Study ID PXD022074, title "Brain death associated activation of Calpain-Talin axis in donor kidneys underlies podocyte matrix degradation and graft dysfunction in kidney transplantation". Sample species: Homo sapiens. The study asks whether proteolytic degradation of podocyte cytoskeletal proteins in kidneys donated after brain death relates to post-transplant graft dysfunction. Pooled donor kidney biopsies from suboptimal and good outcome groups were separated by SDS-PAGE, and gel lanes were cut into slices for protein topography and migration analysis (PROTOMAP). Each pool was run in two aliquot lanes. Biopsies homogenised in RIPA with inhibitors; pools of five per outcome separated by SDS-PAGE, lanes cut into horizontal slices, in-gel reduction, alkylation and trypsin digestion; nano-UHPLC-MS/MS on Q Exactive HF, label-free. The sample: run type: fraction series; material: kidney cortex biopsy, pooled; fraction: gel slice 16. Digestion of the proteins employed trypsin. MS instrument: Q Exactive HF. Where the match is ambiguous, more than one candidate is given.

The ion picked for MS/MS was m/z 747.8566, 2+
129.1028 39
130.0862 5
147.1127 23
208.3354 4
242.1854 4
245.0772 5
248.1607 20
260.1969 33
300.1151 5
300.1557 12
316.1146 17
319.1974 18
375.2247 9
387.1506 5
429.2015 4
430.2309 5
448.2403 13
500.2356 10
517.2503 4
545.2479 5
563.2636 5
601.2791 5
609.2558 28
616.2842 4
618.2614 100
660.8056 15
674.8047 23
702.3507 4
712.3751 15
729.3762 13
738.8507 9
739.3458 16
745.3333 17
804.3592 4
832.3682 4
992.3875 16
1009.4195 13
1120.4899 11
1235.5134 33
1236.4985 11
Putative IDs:
1. C(cam)REVAESC(cam)KDIK, near certain, 99%
Elemental formula: C59H103N19O22S2
Precursor error: +1.3 ppm
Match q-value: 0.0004
Source protein: Isocitrate dehydrogenase [NAD] subunit alpha, mitochondrial (IDH3A, P50213)
Protein positions: 215-226
Organism: Homo sapiens
Peak assignments: b10++ at 618.2614, y1-H2O+ at 129.1028, y2+ at 260.1969, b10+ at 1235.5134, b10-H2O++ at 609.2558, b11++ at 674.8047, y1+ at 147.1127, b6+ at 745.3333, precursor-NH3++ at 739.3458, b8+ at 992.3875, internal-EVA at 300.1557, b9+ at 1120.4899, y3+ at 375.2247, precursor-H2O++ at 738.8507, y1-NH3+ at 130.0862, b2-NH3+ at 300.1151, b4+ at 545.2479, b7+ at 832.3682, y2-H2O+ at 242.1854, b5+ at 616.2842, internal-EVAE at 429.2015